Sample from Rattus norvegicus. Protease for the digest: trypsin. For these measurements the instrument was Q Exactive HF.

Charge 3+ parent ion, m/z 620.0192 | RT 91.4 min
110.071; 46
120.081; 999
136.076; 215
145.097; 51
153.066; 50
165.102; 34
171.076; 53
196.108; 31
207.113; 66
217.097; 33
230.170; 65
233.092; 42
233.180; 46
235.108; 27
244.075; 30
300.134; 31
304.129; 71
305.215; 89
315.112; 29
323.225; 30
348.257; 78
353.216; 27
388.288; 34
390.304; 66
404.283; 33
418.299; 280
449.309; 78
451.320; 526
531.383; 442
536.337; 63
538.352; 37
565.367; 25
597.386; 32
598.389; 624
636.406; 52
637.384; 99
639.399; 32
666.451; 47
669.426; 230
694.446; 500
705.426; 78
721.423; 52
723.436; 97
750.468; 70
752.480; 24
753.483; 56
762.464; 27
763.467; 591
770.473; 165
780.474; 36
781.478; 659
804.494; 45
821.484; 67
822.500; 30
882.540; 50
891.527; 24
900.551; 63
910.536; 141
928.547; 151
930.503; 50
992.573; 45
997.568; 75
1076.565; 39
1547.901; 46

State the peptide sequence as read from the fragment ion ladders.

Precursor (3+) at m/z 620.0192: neutral mass 1857.036 Da.

Stepping through the y ions from the C-terminus, beginning from water plus a proton (19.018):
y1 451.320: +432.302 = K(+304.21)
y2 598.389: +147.069 = F
y3 669.426: +71.037 = A
y4 770.473: +101.047 = T
y5 930.503: +160.030 = C(+57.02)
From the last y ion up to MH+: 927.54 = a gap of unknown composition

b series, read from the N-terminus, beginning at a proton (1.007):
b1 418.299: +417.292 = L/I with the terminal +304.21
b2 531.383: +113.084 = L/I
b3 694.446: +163.063 = Y
b4 781.478: +87.032 = S
b5 928.547: +147.069 = F

The assignment is [TMTpro]-ILYSFC[Carbamidomethyl]TAFK[TMTpro], and calculation gives its mass as 1857.036 Da. The steps do not tell L from I, so the letters chosen there are not shown by the ladders.

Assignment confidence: 99%
Matched peaks: 120.08 -> immonium F, 136.08 -> immonium Y, 207.11 -> SF-CO internal, 217.10 -> SF-H2O internal, 235.11 -> SF internal, 305.22 -> tag ion, 390.30 -> a_1, 418.30 -> b_1, 451.32 -> y_1, 531.38 -> b_2, 598.39 -> y_2, 666.45 -> a_3, 669.43 -> y_3, 694.45 -> b_3, 753.48 -> a_4, 763.47 -> b_4-H2O, 770.47 -> y_4, 781.48 -> b_4, 900.55 -> a_5, 910.54 -> b_5-H2O, 928.55 -> b_5, 930.50 -> y_5